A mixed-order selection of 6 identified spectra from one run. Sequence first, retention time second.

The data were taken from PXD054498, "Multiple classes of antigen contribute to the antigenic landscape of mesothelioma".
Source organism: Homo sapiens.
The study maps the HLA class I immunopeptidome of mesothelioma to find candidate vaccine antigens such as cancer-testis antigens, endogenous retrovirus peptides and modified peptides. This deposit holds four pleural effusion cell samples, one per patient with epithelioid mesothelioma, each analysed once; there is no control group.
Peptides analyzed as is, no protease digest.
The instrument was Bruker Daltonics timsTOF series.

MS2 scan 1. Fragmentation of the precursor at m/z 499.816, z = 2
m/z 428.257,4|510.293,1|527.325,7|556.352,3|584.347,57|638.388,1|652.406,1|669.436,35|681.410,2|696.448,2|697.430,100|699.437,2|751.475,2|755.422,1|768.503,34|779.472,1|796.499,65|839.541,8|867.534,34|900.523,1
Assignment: RTVAVGIVAI
Estimated probability: 0.99
Labelled peaks:
b7: 697.430
b8: 796.499
b6: 584.347
a7: 669.436
a8: 768.503
b9: 867.534
a9: 839.541
b5: 527.325
b4: 428.257
a6: 556.352
b8-17: 779.472
RT (min): 38.6

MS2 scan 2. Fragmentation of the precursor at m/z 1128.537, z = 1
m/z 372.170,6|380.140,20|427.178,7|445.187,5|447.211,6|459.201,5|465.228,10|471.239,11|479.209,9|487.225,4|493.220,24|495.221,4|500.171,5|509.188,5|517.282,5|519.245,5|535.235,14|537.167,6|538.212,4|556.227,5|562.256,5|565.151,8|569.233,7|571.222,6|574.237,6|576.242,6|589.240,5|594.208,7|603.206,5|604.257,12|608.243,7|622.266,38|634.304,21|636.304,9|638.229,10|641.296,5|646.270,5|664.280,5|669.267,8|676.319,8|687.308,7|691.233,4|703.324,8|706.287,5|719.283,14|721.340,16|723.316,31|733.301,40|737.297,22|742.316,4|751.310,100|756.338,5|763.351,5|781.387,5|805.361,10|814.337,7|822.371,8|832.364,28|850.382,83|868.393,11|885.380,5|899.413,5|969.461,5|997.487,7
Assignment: SEYIEEVFL
Estimated probability: 0.99
Labelled peaks:
b6: 751.310
b7: 850.382
b6-18: 733.301
b5: 622.266
a6: 723.316
b7-18: 832.364
b4: 493.220
b3: 380.140
EYIE internal: 535.235
b5-18: 604.257
IEEV internal: 471.239
a4: 465.228
y5: 636.304
a7: 822.371
b8: 997.487
IEE internal: 372.170
RT (min): 53.2

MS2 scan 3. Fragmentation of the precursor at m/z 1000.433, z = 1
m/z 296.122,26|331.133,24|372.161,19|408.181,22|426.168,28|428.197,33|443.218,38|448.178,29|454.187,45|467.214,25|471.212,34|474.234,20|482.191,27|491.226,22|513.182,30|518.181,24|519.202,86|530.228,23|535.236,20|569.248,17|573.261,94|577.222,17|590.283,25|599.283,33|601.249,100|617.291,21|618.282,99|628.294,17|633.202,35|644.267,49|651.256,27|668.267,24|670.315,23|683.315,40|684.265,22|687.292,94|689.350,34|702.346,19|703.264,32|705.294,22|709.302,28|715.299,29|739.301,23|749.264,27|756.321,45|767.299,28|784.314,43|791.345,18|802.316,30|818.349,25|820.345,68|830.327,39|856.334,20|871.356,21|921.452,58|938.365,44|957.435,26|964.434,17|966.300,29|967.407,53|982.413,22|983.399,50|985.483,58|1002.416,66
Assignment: VADANFSNY
Estimated probability: 0.99
Labelled peaks:
b6-17: 601.249
b6: 618.282
b7-18: 687.292
prec-17: 983.399
y5: 644.267
b5-17: 454.187
y7: 830.327
a5: 443.218
b5: 471.212
y4-17: 513.182
b8-17: 802.316
y6: 715.299
DANF internal: 448.178
y2: 296.122
a6: 590.283
y4: 530.228
b7: 705.294
prec-18: 982.413
RT (min): 19.9

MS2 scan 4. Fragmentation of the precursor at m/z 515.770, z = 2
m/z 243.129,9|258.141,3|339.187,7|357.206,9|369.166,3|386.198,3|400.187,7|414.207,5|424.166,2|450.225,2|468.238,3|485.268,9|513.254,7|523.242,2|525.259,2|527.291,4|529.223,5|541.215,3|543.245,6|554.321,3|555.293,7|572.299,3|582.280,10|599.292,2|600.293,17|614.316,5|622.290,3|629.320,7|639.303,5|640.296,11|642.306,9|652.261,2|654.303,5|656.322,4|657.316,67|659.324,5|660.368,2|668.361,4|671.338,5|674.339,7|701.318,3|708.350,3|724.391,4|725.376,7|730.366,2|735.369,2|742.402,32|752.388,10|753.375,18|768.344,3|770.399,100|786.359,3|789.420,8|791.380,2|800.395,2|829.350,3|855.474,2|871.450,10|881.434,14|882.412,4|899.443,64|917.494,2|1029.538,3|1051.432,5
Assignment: KEVQDGIEL
Estimated probability: 0.99
Labelled peaks:
b7: 770.399
b6: 657.316
b8: 899.443
a7: 742.402
b7-17: 753.375
b5: 600.293
b8-18: 881.434
b6-17: 640.296
a8: 871.450
b5-18: 582.280
b7-18: 752.388
y2-18: 243.129
b4: 485.268
b3: 357.206
a6: 629.320
y6: 674.339
b6-18: 639.303
b8-17: 882.412
y6-18: 656.322
b4-17: 468.238
b2: 258.141
a5: 572.299
b8^2: 450.225
RT (min): 23.0

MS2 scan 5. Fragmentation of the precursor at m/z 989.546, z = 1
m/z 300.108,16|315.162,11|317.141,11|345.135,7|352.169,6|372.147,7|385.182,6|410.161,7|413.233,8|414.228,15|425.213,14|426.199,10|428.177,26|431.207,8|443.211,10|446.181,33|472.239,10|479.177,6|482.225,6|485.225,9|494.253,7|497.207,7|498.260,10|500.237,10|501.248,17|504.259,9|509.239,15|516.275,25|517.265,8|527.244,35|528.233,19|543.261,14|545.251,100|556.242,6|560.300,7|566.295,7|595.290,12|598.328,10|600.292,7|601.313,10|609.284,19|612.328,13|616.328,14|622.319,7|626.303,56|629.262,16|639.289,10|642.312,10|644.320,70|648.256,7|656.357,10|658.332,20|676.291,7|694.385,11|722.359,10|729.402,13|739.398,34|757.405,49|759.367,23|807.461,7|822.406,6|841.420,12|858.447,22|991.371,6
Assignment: IESTNLSLL
Estimated probability: 0.95
Labelled peaks:
b5: 545.251
b5-18: 527.244
b8: 858.447
b6: 658.332
b5-17: 528.233
y7-18: 729.402
b8-17: 841.420
NLS internal: 315.162
b4: 431.207
a5: 517.265
RT (min): 40.1

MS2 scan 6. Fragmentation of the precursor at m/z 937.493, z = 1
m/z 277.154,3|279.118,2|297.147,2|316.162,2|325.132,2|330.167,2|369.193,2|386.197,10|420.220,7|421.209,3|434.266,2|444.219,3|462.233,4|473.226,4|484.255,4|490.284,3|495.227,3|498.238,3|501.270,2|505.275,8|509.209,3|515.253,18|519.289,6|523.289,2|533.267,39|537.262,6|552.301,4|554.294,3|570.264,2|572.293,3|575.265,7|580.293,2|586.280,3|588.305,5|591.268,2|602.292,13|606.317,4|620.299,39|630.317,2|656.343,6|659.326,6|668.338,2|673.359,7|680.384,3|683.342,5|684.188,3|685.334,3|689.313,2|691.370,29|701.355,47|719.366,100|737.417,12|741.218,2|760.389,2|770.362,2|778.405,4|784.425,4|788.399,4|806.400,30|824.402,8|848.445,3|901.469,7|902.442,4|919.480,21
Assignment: AEGKFSVSL
Estimated probability: 0.99
Labelled peaks:
b7: 719.366
b7-18: 701.355
b6: 620.299
b5: 533.267
b8: 806.400
a7: 691.370
prec-18: 919.480
b5-18: 515.253
b6-18: 602.292
y7: 737.417
b4: 386.197
a5: 505.275
GKFS internal: 420.220
b8-18: 788.399
EGKF internal: 462.233
y5: 552.301
a8: 778.405
y8-18: 848.445
y6: 680.384
FSVS internal: 421.209
RT (min): 27.8